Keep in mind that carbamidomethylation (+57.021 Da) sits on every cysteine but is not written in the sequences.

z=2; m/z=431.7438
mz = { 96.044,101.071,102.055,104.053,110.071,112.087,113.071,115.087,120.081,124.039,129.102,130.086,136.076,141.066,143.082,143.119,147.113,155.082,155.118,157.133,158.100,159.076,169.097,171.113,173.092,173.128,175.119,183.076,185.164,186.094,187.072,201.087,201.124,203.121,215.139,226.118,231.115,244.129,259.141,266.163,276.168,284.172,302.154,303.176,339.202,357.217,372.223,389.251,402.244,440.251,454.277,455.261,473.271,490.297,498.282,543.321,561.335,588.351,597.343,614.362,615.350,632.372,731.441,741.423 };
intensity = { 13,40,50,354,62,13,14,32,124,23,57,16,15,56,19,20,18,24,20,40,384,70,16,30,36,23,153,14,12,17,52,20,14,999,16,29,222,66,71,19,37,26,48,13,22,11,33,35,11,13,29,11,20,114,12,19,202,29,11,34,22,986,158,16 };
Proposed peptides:
1) MVAATLTR	0.99
Chemical formula: C36H67N11O11S
Error: -1.4 ppm
Matched intensity: 73%
Bonds covered: 7 of 7
Protein's organism: Cupriavidus metallidurans
Precursor neutral mass: 861.473 Da
Residues whose order the peaks leave open: none
Assigned peaks:
104.053: M immonium
112.087: R-NH3 immonium
115.087: internal-AA-CO
143.082: internal-AA
143.119: internal-VA-CO
155.082: internal-AT-H2O
171.113: internal-VA
173.092: internal-AT
175.119: y1
203.121: a2
215.139: internal-TL
226.118: internal-AAT-H2O
231.115: b2
244.129: internal-AAT
259.141: y2-NH3
276.168: y2
302.154: b3
357.217: y7-H2O²⁺
372.223: y3-NH3
389.251: y3
473.271: y4-NH3
490.297: y4
543.321: y5-H2O
561.335: y5
614.362: y6-H2O
615.350: y6-NH3
632.372: y6
731.441: y7

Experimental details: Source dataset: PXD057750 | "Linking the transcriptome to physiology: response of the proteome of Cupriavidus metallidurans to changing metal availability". The sample was sourced from Cupriavidus metallidurans CH34. Enzymatic digestion was performed using trypsin. The instrument in this experiment was Orbitrap Exploris 480; ions were fragmented by HCD.